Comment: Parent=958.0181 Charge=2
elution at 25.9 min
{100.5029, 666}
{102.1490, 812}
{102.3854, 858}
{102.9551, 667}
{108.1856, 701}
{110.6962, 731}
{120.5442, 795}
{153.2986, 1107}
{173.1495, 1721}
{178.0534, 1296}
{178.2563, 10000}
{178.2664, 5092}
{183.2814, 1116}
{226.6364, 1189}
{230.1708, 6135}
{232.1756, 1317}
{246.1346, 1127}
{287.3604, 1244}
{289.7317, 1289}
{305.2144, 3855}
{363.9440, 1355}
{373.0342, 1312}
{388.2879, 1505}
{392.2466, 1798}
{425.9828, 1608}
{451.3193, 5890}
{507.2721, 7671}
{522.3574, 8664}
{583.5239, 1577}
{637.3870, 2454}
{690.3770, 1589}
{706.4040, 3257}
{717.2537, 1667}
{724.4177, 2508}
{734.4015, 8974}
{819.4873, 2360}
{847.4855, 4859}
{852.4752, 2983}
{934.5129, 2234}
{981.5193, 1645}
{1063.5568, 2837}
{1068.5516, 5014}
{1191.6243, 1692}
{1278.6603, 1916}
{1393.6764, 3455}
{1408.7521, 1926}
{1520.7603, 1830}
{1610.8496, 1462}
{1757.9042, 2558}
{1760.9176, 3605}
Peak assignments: y1 +K(tmtpro) (451.3193) | y2 +A (522.3574) | y3 +D (637.3870) | y4 +S (724.4177) | y5 +Q (852.4752) | y6 +E (981.5193) | y7 +S (1068.5516) | y10 +GK(ac)I (1408.7521) | b1 +(tmtpro)-S (392.2466) | b2 +D (507.2721) | b4 +GK(ac) (734.4015) | b5 +I (847.4855) | b6 +S (934.5129) | b7 +E (1063.5568) | b8 +Q (1191.6243) | b9 +S (1278.6603) | b10 +D (1393.6764) | y4-H2O (706.4040) | a5 (819.4873) | intact tag (305.2144)
Matches:
1. (tmtpro)-SDGK(ac)ISEQSDAK(tmtpro): probable
Backbone bonds with an ion: 10 of 11; Protein: ATP synthase F(1) complex subunit alpha, mitochondrial (Atp5f1a, Q03265); Protein positions: 528-539

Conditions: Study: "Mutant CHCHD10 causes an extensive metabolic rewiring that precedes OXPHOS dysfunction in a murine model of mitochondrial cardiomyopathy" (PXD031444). The sample is from Mus musculus. Protein digestion was performed with trypsin. Run on Orbitrap Fusion Lumos, fragmented with HCD.